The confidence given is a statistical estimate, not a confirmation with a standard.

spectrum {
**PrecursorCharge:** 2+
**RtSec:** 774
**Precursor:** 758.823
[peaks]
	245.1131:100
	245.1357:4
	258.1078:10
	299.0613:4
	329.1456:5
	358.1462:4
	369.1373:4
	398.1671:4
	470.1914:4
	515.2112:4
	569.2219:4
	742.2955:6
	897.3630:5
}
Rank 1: QEQEAEQASEAAPE, probability 0.60
Identified fragments: {"245.1131": "y2", "258.1078": "b2", "897.3630": "b8-NH3", "329.1456": "int QEA", "369.1373": "b3-NH3", "515.2112": "b4", "569.2219": "b5-NH3"}

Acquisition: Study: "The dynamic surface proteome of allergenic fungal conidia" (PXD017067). The protease used was trypsin. Instrument for these spectra: Q Exactive.